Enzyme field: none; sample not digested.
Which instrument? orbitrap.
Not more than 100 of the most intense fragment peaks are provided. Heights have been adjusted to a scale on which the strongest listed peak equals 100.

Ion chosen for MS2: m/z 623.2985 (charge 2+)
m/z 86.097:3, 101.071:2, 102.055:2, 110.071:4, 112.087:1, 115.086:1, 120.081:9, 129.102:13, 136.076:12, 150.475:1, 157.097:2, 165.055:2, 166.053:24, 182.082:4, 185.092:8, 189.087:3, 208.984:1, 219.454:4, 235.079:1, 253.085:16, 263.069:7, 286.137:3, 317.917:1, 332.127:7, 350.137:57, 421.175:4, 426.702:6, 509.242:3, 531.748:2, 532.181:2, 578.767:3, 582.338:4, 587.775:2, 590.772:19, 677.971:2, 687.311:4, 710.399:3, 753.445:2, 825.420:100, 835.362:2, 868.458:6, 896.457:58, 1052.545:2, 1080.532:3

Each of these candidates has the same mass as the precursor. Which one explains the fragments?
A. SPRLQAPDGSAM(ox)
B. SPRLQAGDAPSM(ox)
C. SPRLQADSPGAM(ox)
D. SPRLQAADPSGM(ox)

B fits best. In terms of matched b and y ions, the counts are 4 for A, 10 for B, 4 for C and 4 for D.

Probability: 99%
Explained peaks:
* 86.10 = Imm-L/I
* 101.07 = Imm-Q
* 102.06 = y1-CH4SO
* 112.09 = Imm-R-NH3
* 157.10 = a2
* 166.05 = y1
* 185.09 = b2
* 189.09 = y2-CH4SO
* 253.09 = y2
* 286.14 = y3-CH4SO
* 332.13 = y3-H2O
* 350.14 = y3
* 421.18 = y4
* 582.34 = b5
* 710.40 = b7
* 825.42 = b8
* 868.46 = a9
* 896.46 = b9
* 1052.55 = a11
* 1080.53 = b11